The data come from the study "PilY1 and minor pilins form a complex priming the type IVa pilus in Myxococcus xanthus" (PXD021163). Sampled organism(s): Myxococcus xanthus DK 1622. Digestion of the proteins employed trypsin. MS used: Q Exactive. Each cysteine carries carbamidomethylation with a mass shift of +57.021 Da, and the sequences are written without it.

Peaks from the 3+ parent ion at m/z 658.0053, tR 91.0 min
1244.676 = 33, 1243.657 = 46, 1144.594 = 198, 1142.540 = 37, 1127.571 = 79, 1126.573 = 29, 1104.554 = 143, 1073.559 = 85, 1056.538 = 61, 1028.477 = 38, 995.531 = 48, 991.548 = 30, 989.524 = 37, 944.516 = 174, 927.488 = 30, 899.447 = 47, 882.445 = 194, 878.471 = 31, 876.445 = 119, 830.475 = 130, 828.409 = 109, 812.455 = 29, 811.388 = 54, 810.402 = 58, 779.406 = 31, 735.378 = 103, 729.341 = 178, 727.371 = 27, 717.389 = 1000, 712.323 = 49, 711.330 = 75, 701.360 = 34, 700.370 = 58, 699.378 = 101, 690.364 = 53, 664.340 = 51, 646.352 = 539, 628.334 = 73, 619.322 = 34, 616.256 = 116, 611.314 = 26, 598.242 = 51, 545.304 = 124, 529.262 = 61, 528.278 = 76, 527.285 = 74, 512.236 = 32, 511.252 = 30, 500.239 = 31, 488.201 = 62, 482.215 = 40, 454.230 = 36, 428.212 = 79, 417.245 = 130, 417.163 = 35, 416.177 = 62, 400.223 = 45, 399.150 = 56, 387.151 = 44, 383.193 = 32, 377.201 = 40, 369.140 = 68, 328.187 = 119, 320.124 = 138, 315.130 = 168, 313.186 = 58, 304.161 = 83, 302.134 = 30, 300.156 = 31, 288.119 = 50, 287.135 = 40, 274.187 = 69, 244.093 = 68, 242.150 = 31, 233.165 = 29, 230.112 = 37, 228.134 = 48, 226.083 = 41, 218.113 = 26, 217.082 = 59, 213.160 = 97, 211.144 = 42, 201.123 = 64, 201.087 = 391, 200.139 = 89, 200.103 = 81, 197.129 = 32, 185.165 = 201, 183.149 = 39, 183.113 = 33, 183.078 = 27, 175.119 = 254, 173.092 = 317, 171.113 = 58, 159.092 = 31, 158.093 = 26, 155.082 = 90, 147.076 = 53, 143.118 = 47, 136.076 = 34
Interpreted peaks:
mz,ion
717.389,y6
646.352,y5
201.087,b2
173.092,a2
175.119,y1
185.165,int LV-CO
1144.594,y10
729.341,b7
944.516,y8
315.130,int DAQ
417.245,y3
830.475,y7
545.304,y4
616.256,b6
828.409,b8
699.378,y6-H2O
213.160,int LV
200.139,int NI-CO
1073.559,y9
304.161,y2
200.103,int AQ
1127.571,y10-NH3
428.212,int DAQL
528.278,y4-NH3
711.330,b7-H2O
244.093,int EN
488.201,b5
416.177,int TDAQ
1056.538,y9-NH3
217.082,int TD
171.113,int VA
313.186,int AQL
810.402,b8-H2O
399.150,b4-H2O
811.388,b8-NH3
598.242,b6-H2O
288.119,int TDA
228.134,int NI
143.118,int VA-CO
899.447,b9
1243.657,y11
400.223,y3-NH3
226.083,int EN-H2O
287.135,y2-NH3
1142.540,b11
230.112,int TQ
417.163,b4
300.156,int VAE
242.150,int QL
302.134,b3
927.488,y8-NH3
812.455,y7-H2O
183.078,b2-H2O
158.093,y1-NH3
Sequence: AETDAQLVAENIATQLER
Conf.: 99%
Modified residues: none
Theoretical neutral mass: 1970.9909 Da
Precursor mass error: +1.6 ppm
Intensity explained: 71%
Cleavages seen: 16 of 17
Source protein: Small ribosomal subunit protein uS3 (rpsC, Q1D769)
Residues: 108-125
Neutral mass: 1970.994 Da
Order taken from the database: A1-E2